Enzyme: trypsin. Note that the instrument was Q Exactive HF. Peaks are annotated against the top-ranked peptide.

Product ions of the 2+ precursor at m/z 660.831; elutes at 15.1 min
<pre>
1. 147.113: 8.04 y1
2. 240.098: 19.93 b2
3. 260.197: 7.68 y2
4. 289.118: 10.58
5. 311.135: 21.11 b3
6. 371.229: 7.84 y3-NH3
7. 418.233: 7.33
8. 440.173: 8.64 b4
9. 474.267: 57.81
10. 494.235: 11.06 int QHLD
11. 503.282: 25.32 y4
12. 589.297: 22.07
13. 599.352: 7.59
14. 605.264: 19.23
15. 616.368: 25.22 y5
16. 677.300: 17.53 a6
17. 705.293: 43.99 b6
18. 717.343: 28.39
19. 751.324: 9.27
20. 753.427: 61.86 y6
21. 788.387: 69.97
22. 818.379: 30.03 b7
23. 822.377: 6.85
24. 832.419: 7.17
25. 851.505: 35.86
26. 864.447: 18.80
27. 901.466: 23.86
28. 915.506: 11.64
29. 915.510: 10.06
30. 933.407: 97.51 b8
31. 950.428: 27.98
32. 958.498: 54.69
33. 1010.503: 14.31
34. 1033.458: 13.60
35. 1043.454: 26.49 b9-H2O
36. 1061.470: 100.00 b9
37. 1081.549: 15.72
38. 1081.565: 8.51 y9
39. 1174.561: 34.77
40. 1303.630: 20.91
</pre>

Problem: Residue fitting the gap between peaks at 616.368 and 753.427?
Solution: The spacing comes out at 137.059. That corresponds to histidine (H), residue mass 137.059.

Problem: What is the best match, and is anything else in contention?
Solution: (pyro)-QQAEQHLDQLK [0.99]

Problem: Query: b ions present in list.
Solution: b2, b3, b4, b6, b7, b8 and b9.

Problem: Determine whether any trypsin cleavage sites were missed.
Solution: No.

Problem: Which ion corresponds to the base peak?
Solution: The peak at m/z 1061.470 is assigned to b9, which represents the first 9 residues (QQAEQHLDQ), charge 1+.

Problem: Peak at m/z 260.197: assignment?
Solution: The peak at m/z 260.197 is y2: the last 2 residues (LK), charge 1+.